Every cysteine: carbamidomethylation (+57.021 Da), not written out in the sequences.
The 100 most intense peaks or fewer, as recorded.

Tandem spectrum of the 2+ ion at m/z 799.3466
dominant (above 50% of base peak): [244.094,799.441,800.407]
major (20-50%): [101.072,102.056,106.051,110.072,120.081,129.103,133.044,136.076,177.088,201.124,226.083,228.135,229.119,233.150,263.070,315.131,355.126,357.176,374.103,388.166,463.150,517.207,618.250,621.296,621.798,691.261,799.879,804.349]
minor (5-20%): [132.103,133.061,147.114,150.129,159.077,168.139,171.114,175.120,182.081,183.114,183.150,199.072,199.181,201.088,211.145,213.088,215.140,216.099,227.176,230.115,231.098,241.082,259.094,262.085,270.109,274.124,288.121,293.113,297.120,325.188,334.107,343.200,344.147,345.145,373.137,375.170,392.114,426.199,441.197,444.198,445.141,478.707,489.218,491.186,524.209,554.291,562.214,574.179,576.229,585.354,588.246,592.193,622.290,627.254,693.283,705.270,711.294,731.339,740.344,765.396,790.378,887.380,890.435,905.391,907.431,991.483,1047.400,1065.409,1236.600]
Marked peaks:
106.051 → y_1
177.088 → y_2
693.283 → y_6
907.431 → y_8
229.119 → b_2
344.147 → b_3
491.186 → b_4
562.214 → b_5
691.261 → b_6
804.349 → b_7
905.391 → b_8
1065.409 → b_9
159.077 → y_2-H2O
288.121 → y_3-H2O
740.344 → b_7-CH4SO
887.380 → b_8-H2O
1047.400 → b_9-H2O
201.124 → a_2
102.056 → E immonium
133.044 → C(cam) immonium
Suggested sequence: VEDM(ox)AELTCLNEAS 0.99
Mods: oxidation on M4
Elemental formula: C63H104N16O28S2
Calculated mass: 1596.6647 Da
Error: +8.7 ppm
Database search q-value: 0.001

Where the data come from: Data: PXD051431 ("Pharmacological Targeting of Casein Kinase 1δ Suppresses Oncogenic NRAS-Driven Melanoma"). This sample is of Homo sapiens origin. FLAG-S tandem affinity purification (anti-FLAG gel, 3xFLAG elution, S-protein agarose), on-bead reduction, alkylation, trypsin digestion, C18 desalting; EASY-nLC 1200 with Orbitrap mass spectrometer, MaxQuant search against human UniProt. Conditions of this sample: strain: SK-MEL-103; material: cells; treatment: bait: FLAG-S-NRAS Q61R; extract: tandem affinity purification (anti-FLAG then S-protein). Proteolysis was carried out with trypsin. Measured on Q Exactive (HCD).